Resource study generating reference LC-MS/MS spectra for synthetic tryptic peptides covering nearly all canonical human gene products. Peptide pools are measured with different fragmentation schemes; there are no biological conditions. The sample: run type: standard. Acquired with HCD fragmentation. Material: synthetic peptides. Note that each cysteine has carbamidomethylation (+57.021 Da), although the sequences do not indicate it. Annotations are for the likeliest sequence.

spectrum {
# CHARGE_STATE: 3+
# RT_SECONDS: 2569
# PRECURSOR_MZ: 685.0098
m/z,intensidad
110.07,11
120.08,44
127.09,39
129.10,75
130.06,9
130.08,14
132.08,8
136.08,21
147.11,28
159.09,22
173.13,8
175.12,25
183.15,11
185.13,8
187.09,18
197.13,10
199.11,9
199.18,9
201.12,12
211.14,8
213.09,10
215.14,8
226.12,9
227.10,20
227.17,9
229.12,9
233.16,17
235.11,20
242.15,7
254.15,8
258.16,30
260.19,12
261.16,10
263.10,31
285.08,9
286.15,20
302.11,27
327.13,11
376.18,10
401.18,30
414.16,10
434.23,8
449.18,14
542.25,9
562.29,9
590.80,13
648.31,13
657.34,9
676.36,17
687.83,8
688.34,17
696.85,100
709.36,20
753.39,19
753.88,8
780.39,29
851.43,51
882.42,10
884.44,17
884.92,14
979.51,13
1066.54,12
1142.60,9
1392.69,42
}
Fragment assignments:
m/z 175.12: y1
m/z 434.23: y4
m/z 562.29: y5
m/z 709.36: y6
m/z 780.39: y7
m/z 851.43: y8
m/z 979.51: y9
m/z 1066.54: y10
m/z 590.80: y11 2+
m/z 648.31: y12 2+
m/z 1392.69: y13
m/z 696.85: y13 2+
m/z 753.39: y14 2+
m/z 884.44: y16 2+
m/z 286.15: b2
m/z 401.18: b3
m/z 687.83: y13-H2O 2+
m/z 688.34: y13-NH3 2+
m/z 258.16: a2
m/z 183.15: int. IP-CO
m/z 211.14: int. IP
m/z 213.09: int. PD
m/z 235.11: int. DF-CO
m/z 263.10: int. DF
m/z 302.11: int. WD
m/z 327.13: int. PDN
m/z 376.18: int. DFI
m/z 414.16: int. PDNS
m/z 449.18: int. WDF
m/z 542.25: int. PDNSK
m/z 120.08: Imm-F
m/z 159.09: Imm-W
ID: VWDFIPDNSKAAFQASTR
Certainty: confident
Next best: none close
Mods: none
Formula: C93H137N25O28
Calculated mass: 2052.0065 Da
Precursor mass error: +0.5 ppm
Bond coverage: 14 of 17